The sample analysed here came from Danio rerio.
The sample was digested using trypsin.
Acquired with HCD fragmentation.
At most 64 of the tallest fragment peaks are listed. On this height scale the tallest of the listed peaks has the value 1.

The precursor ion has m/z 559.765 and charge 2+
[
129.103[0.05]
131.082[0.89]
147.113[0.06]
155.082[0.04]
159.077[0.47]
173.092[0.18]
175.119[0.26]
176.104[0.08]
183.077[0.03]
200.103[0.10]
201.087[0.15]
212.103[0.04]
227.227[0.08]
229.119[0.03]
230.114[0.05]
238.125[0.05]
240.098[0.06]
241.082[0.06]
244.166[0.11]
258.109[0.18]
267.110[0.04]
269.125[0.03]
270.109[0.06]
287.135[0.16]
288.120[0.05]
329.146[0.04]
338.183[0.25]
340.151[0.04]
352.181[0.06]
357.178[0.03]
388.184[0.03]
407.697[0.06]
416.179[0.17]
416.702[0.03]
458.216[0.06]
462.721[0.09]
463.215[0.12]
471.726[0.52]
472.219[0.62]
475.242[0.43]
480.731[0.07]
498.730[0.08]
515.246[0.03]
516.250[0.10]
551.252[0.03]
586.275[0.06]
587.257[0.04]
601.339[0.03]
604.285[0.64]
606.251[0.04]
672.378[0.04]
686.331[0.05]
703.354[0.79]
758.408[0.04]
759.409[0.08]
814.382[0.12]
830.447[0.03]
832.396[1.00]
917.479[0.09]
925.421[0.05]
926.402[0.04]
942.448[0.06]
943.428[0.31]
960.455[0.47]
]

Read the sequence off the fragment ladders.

Converting the precursor at m/z 559.765 (2+) to neutral mass gives 1117.515 Da.

y series, C-terminal end first, starting from the mass of water plus a proton (19.018):
y1 175.119: +156.101 = R
y2 338.183: +163.064 = Y
y3 475.242: +137.059 = H
y4 604.285: +129.043 = E
y5 703.354: +99.069 = V
y6 832.396: +129.042 = E
y7 960.455: +128.059 = Q
Gap between the last y ion and the whole peptide (MH+): 158.07 = a gap that could be A + S, or G + T

b fragments, read from the N-terminus, starting with one proton (1.007):
b2 159.077: +158.070 = a gap that could be A + S, or G + T
b3 287.135: +128.058 = Q
b4 416.179: +129.044 = E
b5 515.246: +99.067 = V

These steps get as far as [158.070]QEVEHYR, leaving the gaps open.

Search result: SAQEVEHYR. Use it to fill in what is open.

SA accounts for the 158.070 gap (calc. 158.069).
Total: 1117.515 Da calculated, 1117.515 Da from the precursor.

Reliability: 99%
Fragment assignments:
832.396: y6
131.082: a2
703.354: y5
604.285: y4
472.219: y7-17(2+)
471.726: y7-18(2+)
960.455: y7
159.077: b2
475.242: y3
943.428: y7-17
175.119: y1
338.183: y2
258.109: internal QE
416.179: b4
287.135: b3
814.382: y6-18
516.250: y8(2+)
200.103: internal AQ
480.731: y7(2+)
586.275: y4-18
942.448: y7-18
407.697: y6-18(2+)
352.181: y5(2+)
458.216: y3-17
240.098: internal QE-18
270.109: b3-17
230.114: internal QE-28
686.331: y5-17
329.146: internal AQE
267.110: internal EH
587.257: y4-17
926.402: b8-18
357.178: internal QEV
515.246: b5
388.184: a4
551.252: precursor-17(2+)
416.702: y6(2+)
269.125: b3-18
229.119: internal EV